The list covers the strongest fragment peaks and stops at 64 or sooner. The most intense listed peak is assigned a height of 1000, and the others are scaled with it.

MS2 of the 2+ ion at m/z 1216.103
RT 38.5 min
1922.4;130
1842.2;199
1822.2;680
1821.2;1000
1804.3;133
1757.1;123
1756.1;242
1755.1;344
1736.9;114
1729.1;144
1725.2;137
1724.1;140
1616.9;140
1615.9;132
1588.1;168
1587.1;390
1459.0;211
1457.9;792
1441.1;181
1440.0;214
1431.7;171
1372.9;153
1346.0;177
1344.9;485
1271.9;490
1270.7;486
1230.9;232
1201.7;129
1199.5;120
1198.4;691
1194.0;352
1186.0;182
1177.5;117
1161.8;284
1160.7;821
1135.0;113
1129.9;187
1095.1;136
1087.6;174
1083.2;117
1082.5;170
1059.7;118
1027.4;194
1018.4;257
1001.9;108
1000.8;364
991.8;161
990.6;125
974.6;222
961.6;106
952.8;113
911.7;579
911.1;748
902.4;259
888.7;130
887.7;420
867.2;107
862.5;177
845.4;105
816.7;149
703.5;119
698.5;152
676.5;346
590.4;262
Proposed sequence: YSQMTPHELNTEIALLSEKAR, 99%
Modified residues: none
Elemental formula: C105H171N29O35S
Explained intensity: 58%
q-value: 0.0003
Observed mass: 2430.191 Da
Peaks accounted for: y5 at 590.4; y6 at 703.5; y7 at 816.7; y15++ at 862.5; y8 at 887.7; y8 isotope at 888.7; y16++ at 911.1; y17-H2O++ at 952.8; y17++ at 961.6; b8 at 974.6; y9 at 1000.8; y9 isotope at 1001.9; y18-H2O++ at 1018.4; y18++ at 1027.4; a9 at 1059.7; b9 at 1087.6; y10 at 1129.9; y20++ at 1135.0; b10 at 1201.7; y11 at 1230.9; y12 at 1344.9; y12 isotope at 1346.0; b12 at 1431.7; y13-H2O at 1440.0; y13-H2O isotope at 1441.1; y13 at 1457.9; y13 isotope at 1459.0; y14 at 1587.1; y14 isotope at 1588.1; b14 at 1615.9; b14 isotope at 1616.9; y15 at 1724.1; y15 isotope at 1725.2; b15 at 1729.1; y16 at 1821.2; y16 isotope at 1822.2; b16 at 1842.2

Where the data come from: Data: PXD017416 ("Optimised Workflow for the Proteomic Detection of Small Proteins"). The sample originates from Bacillus subtilis subsp. subtilis str. 168. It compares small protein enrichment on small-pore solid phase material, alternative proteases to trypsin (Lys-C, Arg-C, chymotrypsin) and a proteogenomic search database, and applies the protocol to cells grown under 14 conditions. Recorded for this sample: strain: 168 trp+; material: cells (intracellular proteins); extract: Arg-C digest; method: LTQ Orbitrap Elite, CID. The proteins underwent trypsin digestion. Peptides were fragmented with CID. Low-resolution MS/MS; allow 0.5 m/z on fragment masses.